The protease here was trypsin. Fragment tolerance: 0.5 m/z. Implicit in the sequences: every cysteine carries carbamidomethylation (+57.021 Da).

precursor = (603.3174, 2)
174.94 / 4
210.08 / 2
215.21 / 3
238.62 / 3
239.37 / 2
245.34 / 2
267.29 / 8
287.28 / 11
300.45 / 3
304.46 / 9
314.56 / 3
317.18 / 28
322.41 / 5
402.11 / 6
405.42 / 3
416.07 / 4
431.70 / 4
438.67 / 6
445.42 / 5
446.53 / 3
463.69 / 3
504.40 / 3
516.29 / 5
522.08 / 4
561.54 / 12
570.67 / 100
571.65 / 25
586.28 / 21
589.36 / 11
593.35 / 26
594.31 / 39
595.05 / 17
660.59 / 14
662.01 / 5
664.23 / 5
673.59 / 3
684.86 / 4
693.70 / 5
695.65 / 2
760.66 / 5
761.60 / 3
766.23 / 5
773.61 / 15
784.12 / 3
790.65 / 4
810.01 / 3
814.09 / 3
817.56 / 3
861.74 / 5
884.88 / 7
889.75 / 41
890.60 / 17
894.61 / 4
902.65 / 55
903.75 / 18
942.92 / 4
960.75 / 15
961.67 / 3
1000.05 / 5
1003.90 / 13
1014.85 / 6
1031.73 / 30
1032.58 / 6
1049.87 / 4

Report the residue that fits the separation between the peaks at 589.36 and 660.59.
The spacing comes out at 71.23. That corresponds to alanine (A), residue mass 71.04.

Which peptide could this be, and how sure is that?
1. FRELAE(+14.02)EAAR (prob. 85%)

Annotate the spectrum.
317.18 is y3 | 589.36 is y5 | 660.59 is y6 | 773.61 is y7 | 902.65 is y8 | 304.46 is b2 | 760.66 is b6 | 889.75 is b7 | 960.75 is b8 | 1031.73 is b9 | 287.28 is b2-NH3 | 405.42 is a3 | 594.31 is parent-H2O^2 | 890.60 is b7 13C | 903.75 is y8 13C | 961.67 is b8 13C | 1032.58 is b9 13C

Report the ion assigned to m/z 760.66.
m/z 760.66 represents b6, namely the first 6 residues (FRELAE), charge 1+.

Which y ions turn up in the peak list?
y3, y5, y6, y7 and y8.

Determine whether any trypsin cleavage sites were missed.
The enzyme failed to cut after R2, giving a count of 1.